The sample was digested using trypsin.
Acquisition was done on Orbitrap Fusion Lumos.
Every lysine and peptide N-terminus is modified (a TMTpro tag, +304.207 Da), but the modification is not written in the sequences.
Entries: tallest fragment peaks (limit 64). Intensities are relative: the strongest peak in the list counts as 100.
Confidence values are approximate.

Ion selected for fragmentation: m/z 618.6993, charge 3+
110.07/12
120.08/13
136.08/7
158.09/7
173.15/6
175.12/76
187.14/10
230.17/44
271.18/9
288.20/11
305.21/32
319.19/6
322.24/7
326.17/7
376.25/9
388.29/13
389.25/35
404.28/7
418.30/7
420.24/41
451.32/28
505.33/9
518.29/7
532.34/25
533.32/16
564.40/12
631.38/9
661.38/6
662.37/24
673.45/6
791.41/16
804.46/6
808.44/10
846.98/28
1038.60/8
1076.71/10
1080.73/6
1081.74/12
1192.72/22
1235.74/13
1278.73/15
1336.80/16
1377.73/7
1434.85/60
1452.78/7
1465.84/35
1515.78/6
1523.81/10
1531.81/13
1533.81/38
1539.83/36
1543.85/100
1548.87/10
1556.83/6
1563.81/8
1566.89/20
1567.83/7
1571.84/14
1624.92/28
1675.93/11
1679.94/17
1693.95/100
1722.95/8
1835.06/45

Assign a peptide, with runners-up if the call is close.
DLEEKLETLR
Certainty: near certain, 99%

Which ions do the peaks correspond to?
175.12: y1 | 1434.85: y9 | 420.24: b1 | 389.25: y3 | 1465.84: b7 | 305.21: whole tag | 532.34: y6++ | 662.37: b3 | 1192.72: y7 | 1566.89: b8 | 791.41: b4 | 1336.80: b6 | 533.32: b2 | 288.20: y2 | 1548.87: b8-H2O | 271.18: y2-NH3 | 631.38: y5 | 505.33: a2 | 518.29: y4 | 158.09: y1-NH3 | 661.38: y8++